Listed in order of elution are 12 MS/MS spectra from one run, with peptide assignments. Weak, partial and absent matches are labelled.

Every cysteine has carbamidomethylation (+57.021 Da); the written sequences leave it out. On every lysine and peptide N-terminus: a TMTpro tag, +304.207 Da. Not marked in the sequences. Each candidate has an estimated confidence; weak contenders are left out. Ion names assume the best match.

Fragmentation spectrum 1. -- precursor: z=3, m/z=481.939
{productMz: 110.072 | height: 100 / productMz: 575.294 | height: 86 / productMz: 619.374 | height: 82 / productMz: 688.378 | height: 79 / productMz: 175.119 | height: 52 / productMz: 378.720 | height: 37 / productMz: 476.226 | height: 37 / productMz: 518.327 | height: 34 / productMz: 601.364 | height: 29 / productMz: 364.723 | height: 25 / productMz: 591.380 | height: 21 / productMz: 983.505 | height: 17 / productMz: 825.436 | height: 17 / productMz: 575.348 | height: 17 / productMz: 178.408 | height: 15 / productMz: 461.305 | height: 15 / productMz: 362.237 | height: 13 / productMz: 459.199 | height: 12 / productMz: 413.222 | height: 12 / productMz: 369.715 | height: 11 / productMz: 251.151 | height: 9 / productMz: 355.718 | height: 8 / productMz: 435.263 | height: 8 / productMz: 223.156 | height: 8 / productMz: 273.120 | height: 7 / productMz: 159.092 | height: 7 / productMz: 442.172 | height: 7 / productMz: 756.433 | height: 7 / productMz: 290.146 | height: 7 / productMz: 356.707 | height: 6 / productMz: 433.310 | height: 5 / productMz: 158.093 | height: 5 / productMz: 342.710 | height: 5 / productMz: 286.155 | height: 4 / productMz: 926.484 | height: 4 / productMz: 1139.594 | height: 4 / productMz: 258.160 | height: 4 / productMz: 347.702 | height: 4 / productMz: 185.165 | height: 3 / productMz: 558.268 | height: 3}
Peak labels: 175.119 y1 +R, 290.146 y2 +D, 476.226 y3 +W, 575.294 y4 +V, 688.378 y5 +L, 825.436 y6 +H, 413.222 y6++, 926.484 y7 +T, 983.505 y8 +G, 362.237 b1 +G, 461.305 b2 +V, 518.327 b3 +G, 619.374 b4 +T, 756.433 b5 +H, 378.720 b5++, 435.263 b6++ +L, 158.093 y1-NH3, 273.120 y2-NH3, 459.199 y3-NH3, 558.268 y4-NH3, 601.364 b4-H2O, 369.715 b5-H2O++, 433.310 a2, 591.380 a4, 223.156 int HL-CO, 251.151 int HL, 258.160 int VW-CO, 286.155 int VW, 110.072 imm H, 159.092 imm W
Best match: GVGTHLVWDR
Probability correct: 0.99
PTMs: only the fixed ones
Formula: C59[13C]7H103N17[15N]2O17
Calculated mass: 1442.7955 Da
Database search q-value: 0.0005

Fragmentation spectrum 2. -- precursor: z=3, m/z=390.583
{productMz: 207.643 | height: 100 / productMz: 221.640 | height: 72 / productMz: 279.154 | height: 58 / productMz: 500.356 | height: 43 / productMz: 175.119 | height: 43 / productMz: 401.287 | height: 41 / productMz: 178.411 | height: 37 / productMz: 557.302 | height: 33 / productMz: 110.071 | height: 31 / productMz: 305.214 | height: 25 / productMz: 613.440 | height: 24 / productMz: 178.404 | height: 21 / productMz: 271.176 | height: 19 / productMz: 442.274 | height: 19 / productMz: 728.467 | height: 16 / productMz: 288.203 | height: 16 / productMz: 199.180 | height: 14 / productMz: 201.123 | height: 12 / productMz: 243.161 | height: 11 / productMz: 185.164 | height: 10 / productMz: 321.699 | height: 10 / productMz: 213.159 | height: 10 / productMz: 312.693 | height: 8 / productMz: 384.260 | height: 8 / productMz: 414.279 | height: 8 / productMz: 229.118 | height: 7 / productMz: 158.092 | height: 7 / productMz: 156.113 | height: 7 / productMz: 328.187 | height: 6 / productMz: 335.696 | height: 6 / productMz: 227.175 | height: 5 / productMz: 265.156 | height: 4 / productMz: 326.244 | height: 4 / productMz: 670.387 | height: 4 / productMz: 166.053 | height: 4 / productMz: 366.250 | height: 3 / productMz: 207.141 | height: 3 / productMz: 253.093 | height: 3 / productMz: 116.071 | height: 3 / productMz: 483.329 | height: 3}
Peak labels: 175.119 y1 +R, 288.203 y2 +I, 401.287 y3 +L, 500.356 y4 +V, 613.440 y5 +L, 728.467 y6 +D, 442.274 b1 +H, 221.640 b1++, 557.302 b2 +D, 279.154 b2++, 670.387 b3 +L, 335.696 b3++, 158.092 y1-NH3, 271.176 y2-NH3, 384.260 y3-NH3, 483.329 y4-NH3, 414.279 a1, 185.164 int LV-CO, 199.180 int LI-CO, 201.123 int DL-CO, 213.159 int LV, 227.175 int LI, 229.118 int DL, 326.244 int LVL, 328.187 int DLV, 110.071 imm H, 305.214 whole tag
Best match: HDLVLIR
Probability correct: 0.99
PTMs: only the fixed ones
Formula: C47[13C]7H93N13[15N]2O13
Calculated mass: 1168.7253 Da
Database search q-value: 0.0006

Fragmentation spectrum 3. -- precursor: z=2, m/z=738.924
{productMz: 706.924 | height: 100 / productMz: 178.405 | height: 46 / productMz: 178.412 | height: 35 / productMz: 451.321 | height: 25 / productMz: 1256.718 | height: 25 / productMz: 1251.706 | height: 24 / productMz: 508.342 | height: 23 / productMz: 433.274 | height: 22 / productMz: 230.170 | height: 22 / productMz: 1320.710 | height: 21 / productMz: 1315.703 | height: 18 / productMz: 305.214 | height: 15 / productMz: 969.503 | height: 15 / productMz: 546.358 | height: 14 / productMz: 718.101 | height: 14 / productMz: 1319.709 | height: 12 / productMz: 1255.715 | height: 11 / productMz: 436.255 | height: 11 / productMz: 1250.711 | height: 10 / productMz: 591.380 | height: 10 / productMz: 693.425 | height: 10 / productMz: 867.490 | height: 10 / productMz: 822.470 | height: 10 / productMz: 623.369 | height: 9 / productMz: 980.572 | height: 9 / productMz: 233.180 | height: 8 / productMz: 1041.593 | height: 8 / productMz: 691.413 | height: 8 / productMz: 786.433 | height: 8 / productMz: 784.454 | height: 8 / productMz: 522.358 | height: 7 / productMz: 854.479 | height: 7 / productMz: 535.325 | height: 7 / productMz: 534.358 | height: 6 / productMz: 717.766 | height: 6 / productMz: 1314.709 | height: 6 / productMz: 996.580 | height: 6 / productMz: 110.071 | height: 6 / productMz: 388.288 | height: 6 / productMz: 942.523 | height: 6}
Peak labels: 451.321 y1 +K, 433.274 b1 +Q, 546.358 b2 +L, 693.425 b3 +F, 822.470 b4 +E, 534.358 y2-CH4SO, 591.380 y3-CH4SO, 867.490 y5-CH4SO, 980.572 y6-CH4SO, 706.924 prec-CH4SO++, 305.214 whole tag
Best match: QLFEGM[Oxidation]K
Probability correct: 0.70
Alternatives: QLFEM[Oxidation]GK - 0.10
The peaks leave doubt about the order of one residue pair.

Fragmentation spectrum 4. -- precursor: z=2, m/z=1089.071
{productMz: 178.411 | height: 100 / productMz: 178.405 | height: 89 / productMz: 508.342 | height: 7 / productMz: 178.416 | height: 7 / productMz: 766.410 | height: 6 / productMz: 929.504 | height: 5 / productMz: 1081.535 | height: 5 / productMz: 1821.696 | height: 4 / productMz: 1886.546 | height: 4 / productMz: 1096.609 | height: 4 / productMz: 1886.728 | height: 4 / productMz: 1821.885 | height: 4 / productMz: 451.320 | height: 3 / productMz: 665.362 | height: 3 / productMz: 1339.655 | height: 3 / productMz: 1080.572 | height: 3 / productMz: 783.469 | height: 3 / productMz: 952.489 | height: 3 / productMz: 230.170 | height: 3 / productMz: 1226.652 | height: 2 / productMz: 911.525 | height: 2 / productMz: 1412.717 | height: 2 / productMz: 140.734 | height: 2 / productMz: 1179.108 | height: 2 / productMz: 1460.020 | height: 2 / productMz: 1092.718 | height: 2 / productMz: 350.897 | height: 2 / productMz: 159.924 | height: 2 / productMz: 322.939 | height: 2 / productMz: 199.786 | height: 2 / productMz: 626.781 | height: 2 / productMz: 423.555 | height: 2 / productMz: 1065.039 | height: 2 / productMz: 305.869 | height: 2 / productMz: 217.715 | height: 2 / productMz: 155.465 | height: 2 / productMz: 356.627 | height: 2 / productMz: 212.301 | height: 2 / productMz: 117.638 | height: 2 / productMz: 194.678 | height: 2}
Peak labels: 451.320 y1 +K, 508.342 y2 +G, 783.469 y4 +FQ, 911.525 y5 +Q, 1096.609 y7 +GQ, 665.362 b3 +SCL, 766.410 b4 +T, 952.489 b5 +W, 1081.535 b6 +E
Best match: SCLTWEGQQFQGK
Probability correct: 0.90
PTMs: only the fixed ones
Formula: C84[13C]14H151N21[15N]4O28S
Calculated mass: 2176.1232 Da
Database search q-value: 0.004

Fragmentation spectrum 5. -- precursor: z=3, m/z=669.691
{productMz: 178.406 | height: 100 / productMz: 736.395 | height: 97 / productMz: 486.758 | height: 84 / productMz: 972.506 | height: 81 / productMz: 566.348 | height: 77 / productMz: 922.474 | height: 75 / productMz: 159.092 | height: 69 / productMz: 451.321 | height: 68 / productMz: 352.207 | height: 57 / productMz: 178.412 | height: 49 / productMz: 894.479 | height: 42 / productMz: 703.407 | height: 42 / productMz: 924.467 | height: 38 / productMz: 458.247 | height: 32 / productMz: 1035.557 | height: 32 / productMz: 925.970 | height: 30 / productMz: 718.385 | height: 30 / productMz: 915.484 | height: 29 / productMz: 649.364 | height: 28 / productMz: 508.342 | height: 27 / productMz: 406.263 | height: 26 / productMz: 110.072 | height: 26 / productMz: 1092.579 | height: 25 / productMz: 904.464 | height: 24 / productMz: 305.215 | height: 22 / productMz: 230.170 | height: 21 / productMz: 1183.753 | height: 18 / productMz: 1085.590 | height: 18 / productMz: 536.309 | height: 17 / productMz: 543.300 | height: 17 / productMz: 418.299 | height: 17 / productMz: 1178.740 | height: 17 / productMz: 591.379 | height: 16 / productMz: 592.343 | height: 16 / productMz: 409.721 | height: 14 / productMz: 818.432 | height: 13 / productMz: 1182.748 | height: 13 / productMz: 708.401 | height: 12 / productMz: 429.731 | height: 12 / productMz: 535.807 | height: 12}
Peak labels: 451.321 y1 +K, 566.348 y2 +D, 703.407 y3 +H, 352.207 y3++, 818.432 y4 +D, 409.721 y4++, 915.484 y5 +P, 458.247 y5++, 972.506 y6 +G, 486.758 y6++, 1085.590 y7 +I, 543.300 y7++, 406.263 b1 +T, 592.343 b2 +W, 649.364 b3 +G, 736.395 b4 +S, 922.474 b5 +W, 1035.557 b6 +I, 1092.579 b7 +G, 718.385 b4-H2O, 904.464 b5-H2O, 708.401 a4, 894.479 a5, 110.072 imm H, 159.092 imm W, 305.215 whole tag
Best match: TWGSWIGPDHDK
Probability correct: 0.99
PTMs: only the fixed ones
Formula: C80[13C]14H137N19[15N]4O25
Calculated mass: 2006.0507 Da
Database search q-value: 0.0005

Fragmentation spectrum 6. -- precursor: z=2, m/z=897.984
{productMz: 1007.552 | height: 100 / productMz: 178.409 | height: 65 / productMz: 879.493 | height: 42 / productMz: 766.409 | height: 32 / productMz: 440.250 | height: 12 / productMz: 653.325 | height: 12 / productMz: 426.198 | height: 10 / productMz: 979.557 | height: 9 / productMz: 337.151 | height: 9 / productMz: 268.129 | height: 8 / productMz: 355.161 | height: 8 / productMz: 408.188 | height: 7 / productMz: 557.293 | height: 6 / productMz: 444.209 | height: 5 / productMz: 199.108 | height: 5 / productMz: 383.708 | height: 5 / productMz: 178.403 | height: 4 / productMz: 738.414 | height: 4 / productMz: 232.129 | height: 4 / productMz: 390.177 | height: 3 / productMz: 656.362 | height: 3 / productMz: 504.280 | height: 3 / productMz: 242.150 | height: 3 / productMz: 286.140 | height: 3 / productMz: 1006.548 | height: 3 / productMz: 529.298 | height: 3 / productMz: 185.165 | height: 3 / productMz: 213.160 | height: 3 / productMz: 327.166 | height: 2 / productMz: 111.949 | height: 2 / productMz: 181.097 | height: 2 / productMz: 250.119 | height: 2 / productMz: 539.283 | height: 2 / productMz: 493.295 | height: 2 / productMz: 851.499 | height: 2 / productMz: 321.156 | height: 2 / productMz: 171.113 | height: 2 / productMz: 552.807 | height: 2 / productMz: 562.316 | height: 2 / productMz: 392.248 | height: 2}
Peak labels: 232.129 y2 +VN, 392.248 b1 +S, 493.295 b2 +T, 653.325 b3 +C, 766.409 b4 +L, 879.493 b5 +L, 1007.552 b6 +Q, 738.414 a4, 851.499 a5, 979.557 a6, 171.113 int PT-CO, 181.097 int PT-H2O, 185.165 int LV-CO, 199.108 int PT, 213.160 int LV, 242.150 int LQ, 268.129 int PTS-H2O, 286.140 int PTS, 327.166 int QPT, 440.250 int LQPT, 444.209 int PTSSA, 557.293 int PTSSAL
Best match: STCLLQPTSSALVN
Probability correct: 0.99
PTMs: only the fixed ones
Formula: C70[13C]7H132N18[15N]2O26S
Calculated mass: 1793.9518 Da
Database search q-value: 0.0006

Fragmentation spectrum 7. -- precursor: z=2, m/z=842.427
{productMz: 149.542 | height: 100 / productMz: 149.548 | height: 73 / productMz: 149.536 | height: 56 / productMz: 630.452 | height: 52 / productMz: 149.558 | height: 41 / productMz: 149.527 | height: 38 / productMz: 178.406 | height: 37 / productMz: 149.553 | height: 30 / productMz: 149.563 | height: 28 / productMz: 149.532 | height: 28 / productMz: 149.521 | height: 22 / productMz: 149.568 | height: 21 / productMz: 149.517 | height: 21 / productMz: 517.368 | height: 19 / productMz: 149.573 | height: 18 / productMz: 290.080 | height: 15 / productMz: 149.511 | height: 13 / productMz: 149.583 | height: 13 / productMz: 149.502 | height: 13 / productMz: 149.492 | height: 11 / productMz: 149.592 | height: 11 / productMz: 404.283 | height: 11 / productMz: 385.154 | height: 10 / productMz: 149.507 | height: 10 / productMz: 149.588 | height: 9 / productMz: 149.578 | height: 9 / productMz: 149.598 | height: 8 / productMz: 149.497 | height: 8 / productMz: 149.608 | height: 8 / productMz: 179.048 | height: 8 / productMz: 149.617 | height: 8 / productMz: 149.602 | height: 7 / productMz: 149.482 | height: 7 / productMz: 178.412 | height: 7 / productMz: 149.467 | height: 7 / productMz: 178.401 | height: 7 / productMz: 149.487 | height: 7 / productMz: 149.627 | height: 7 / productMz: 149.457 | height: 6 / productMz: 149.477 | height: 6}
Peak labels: none
Best match: not identified

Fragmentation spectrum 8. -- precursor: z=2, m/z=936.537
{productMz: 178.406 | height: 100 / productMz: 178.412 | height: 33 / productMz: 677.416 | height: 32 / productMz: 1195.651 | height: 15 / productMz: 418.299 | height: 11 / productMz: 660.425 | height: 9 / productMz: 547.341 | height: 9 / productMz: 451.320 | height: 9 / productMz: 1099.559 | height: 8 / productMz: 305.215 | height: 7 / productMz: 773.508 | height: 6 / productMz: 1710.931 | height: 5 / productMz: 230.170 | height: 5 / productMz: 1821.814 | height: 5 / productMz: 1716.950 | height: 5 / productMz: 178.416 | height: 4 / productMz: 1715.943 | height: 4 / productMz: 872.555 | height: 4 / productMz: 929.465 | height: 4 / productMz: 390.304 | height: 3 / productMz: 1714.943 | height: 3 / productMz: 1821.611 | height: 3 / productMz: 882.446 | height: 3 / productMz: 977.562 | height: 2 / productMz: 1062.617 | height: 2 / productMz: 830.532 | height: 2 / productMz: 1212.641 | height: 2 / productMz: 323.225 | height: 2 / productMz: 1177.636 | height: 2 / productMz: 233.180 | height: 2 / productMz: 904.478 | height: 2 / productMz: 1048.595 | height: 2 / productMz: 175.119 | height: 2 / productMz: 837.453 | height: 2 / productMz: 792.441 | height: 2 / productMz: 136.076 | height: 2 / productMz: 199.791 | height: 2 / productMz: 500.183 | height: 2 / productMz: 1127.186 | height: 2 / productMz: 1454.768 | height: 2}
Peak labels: 451.320 y1 +K, 677.416 y3 +PQ[Deamidated], 792.441 y4 +D, 1099.559 y7 +GSY, 1212.641 y8 +L, 1454.768 y10 +EL, 418.299 b1 +I, 547.341 b2 +E, 660.425 b3 +L, 773.508 b4 +L, 830.532 b5 +G, 1195.651 b8 +SYD, 1062.617 b7-H2O, 1177.636 b8-H2O, 390.304 a1, 136.076 imm Y, 305.215 whole tag
Best match: IELLGSYDPQ[Deamidated]K
Probability correct: 0.98
PTMs: deamidation on Q10
Formula: C73[13C]14H140N14[15N]4O26
Calculated mass: 1871.0537 Da
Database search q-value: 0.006

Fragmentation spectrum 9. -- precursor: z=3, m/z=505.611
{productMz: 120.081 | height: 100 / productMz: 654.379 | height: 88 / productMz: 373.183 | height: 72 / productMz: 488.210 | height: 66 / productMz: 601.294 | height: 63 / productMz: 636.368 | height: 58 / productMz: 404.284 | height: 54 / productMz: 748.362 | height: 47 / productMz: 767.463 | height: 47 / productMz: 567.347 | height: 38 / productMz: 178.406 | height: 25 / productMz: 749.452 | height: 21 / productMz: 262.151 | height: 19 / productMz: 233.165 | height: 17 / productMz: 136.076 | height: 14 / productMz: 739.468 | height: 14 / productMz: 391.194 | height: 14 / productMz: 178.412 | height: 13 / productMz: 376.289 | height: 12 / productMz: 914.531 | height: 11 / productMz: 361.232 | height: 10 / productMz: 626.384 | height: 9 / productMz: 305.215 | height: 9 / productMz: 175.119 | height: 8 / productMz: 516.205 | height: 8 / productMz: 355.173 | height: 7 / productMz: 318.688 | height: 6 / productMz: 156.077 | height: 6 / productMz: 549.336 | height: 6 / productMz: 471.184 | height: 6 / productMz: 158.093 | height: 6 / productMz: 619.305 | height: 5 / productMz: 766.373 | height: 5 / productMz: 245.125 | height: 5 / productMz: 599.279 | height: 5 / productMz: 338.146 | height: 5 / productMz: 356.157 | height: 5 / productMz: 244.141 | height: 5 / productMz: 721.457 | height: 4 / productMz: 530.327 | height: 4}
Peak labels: 175.119 y1 +R, 262.151 y2 +S, 373.183 y3 +E[Dehydrated], 488.210 y4 +D, 601.294 y5 +L, 748.362 y6 +F, 404.284 b1 +V, 567.347 b2 +Y, 654.379 b3 +S, 767.463 b4 +L, 914.531 b5 +F, 158.093 y1-NH3, 244.141 y2-H2O, 245.125 y2-NH3, 355.173 y3-H2O, 356.157 y3-NH3, 471.184 y4-NH3, 549.336 b2-H2O, 636.368 b3-H2O, 749.452 b4-H2O, 376.289 a1, 626.384 a3, 739.468 a4, 120.081 imm F, 136.076 imm Y, 305.215 whole tag
Best match: VYSLFLDE[Dehydrated]SR
Probability correct: 0.65
Alternatives: VYSLFLD[Dehydrated]ESR - 0.20
The site of the modification is ambiguous.

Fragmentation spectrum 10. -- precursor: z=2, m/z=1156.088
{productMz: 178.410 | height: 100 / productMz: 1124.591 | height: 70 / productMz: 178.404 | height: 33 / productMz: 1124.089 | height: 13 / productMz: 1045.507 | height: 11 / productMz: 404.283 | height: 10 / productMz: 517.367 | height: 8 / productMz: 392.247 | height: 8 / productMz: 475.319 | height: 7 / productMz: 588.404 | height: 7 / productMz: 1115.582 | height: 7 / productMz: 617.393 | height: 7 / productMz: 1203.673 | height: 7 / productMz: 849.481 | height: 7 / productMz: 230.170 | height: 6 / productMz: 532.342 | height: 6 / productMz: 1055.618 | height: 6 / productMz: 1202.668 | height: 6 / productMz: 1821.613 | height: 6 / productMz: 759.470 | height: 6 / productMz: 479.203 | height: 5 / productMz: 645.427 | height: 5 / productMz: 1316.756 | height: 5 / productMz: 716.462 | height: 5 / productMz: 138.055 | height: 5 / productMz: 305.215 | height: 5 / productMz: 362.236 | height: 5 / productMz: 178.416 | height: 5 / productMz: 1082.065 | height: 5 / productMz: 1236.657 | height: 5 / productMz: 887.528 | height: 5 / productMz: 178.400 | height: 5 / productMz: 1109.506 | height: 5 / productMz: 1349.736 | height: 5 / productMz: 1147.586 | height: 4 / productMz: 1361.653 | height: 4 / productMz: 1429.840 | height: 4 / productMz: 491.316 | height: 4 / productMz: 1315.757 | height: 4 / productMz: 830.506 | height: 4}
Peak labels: 479.203 y4, 1109.506 y9, 362.236 b1 +G, 475.319 b2 +L, 532.342 b3 +G, 645.427 b4 +L, 759.470 b5 +N, 887.528 b6 +Q, 1202.668 b9 +TVD, 1315.757 b10 +L, 1045.507 y9-CH4SO, 1124.089 prec-CH4SO++, 1147.586 prec-NH3++, 305.215 whole tag, 1203.673 b9 isotope, 1316.756 b10 isotope
Best match: GLGLNQTVDLLM[Oxidation]QESGCR
Probability correct: 0.90
PTMs: oxidation on M12
Formula: C89[13C]7H164N26[15N]2O33S2
Calculated mass: 2310.1633 Da
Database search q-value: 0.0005

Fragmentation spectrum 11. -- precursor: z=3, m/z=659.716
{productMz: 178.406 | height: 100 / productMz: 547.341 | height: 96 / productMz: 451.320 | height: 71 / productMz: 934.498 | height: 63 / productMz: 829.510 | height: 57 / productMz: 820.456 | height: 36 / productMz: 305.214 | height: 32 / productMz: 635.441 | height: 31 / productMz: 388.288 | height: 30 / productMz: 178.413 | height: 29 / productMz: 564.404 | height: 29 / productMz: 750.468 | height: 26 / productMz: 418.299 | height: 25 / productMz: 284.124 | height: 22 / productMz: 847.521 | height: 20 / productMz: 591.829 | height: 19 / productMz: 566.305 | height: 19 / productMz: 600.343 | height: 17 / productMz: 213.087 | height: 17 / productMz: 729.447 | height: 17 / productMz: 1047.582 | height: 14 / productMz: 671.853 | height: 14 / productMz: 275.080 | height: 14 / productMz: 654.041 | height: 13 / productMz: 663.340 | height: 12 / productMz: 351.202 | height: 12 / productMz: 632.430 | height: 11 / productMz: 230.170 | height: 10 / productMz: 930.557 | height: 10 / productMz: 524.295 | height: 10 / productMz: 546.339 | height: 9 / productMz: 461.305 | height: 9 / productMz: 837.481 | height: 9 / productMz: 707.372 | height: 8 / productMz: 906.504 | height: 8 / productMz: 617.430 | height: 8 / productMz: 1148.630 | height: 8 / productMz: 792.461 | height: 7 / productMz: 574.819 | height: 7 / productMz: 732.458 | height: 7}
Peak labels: 451.320 y1 +K, 564.404 y2 +L, 635.441 y3 +A, 732.458 y4 +D[Dehydrated], 829.510 y5 +P, 930.557 y6 +T, 418.299 b1 +L, 547.341 b2 +E, 820.456 b4 +IC, 934.498 b5 +N, 1047.582 b6 +L, 1148.630 b7 +T, 617.430 y3-H2O, 632.430 a3, 792.461 a4, 906.504 a5, 654.041 prec-NH3+++, 275.080 int CN, 305.214 whole tag
Best match: LEICNLTPD[Dehydrated]ALK
Probability correct: 0.80

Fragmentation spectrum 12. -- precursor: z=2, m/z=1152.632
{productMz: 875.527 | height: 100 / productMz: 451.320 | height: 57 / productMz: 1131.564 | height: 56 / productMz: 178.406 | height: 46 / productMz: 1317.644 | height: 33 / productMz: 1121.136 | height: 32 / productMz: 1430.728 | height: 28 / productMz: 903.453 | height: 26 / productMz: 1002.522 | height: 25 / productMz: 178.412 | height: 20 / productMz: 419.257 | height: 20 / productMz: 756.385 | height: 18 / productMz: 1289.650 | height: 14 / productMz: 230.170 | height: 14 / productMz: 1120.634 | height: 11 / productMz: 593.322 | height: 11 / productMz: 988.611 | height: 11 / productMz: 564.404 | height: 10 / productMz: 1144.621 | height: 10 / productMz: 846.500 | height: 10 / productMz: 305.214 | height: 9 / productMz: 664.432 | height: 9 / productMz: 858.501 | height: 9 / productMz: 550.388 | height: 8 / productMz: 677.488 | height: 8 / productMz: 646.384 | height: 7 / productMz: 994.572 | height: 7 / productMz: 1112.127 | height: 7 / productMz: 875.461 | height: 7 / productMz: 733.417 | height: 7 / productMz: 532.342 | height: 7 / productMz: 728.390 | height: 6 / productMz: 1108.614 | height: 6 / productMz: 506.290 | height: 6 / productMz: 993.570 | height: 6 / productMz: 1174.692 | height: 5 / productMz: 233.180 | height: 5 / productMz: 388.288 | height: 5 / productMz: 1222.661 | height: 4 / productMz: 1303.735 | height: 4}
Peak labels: 451.320 y1 +K, 564.404 y2 +I, 677.488 y3 +L, 419.257 b1 +N, 532.342 b2 +L, 646.384 b3 +N, 733.417 b4 +S, 846.500 b5 +L, 993.570 b6 +F, 305.214 whole tag, 994.572 b6 isotope
Best match: NLNSLFNNM[Oxidation]EELIK picked at isotope +1
Probability correct: 0.98
PTMs: oxidation on M9
Formula: C89[13C]14H169N21[15N]4O31S
Calculated mass: 2302.2488 Da
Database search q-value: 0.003

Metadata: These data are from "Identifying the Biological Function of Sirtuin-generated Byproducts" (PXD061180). Sampled organism(s): Homo sapiens. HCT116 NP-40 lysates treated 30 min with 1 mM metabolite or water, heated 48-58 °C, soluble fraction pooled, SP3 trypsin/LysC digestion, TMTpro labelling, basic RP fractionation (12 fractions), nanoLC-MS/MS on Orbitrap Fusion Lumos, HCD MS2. The sample: strain: HCT116; material: cell lysate; extract: soluble fraction after 48-58 °C heat gradient; multiplexed treatments: water control, O-acetyl-ADP-ribose, ADP-ribose, nicotinamide, NAD, AMP (1 mM each). Digestion was done with trypsin. Spectra were acquired by HCD fragmentation; the instrument was Orbitrap Fusion Lumos.